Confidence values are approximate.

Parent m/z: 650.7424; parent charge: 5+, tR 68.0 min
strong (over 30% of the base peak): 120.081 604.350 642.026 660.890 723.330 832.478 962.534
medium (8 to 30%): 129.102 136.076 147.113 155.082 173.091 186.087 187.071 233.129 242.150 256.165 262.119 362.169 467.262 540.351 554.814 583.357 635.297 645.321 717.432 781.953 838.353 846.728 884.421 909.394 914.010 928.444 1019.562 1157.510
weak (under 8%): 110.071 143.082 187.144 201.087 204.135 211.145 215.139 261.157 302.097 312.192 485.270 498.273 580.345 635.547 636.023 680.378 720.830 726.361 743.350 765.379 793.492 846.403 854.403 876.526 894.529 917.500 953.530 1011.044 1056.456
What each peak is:
- imm(H), 110.071
- imm(Y), 136.076
- b2, 143.082
- int EA-CO, 173.091
- int QG, 186.087
- int GE, 187.071
- int TI-CO, 187.144
- int EA, 201.087
- int TI, 215.139
- int LQ, 242.150
- b3, 256.165
- int GED, 302.097
- int PYT, 362.169
- b5-H2O, 467.262
- b5, 485.270
- y8++, 498.273
- y9++, 554.814
- b6-H2O, 580.345
- y10++, 604.350
- y16+++, 642.026
- y11++, 660.890
- y12++, 717.432
- y13++, 781.953
- y14++, 832.478
- y15++, 914.010
- y16-H2O++, 953.530
- y16++, 962.534
- y17-NH3++, 1011.044
- y17++, 1019.562
Best match: AALQTIGEDQGQNPYTELLVLEAHRDIVR
Estimated probability: 0.90
Theoretical neutral mass: 3248.6790 Da
Precursor mass error: -1.0 ppm
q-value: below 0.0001
Protein match: WD repeat-containing protein 41 (Wdr41, Q3UDP0)
Residues: 19-47
Precursor neutral mass: 3248.676 Da

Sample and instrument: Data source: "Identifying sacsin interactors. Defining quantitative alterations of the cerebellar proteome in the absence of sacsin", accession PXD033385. Organisms in this study: Homo sapiens and Mus musculus. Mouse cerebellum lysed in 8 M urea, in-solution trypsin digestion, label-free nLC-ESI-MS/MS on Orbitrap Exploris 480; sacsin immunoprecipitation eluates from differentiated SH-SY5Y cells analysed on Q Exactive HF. Proteolysis: trypsin. Spectra were acquired by HCD fragmentation.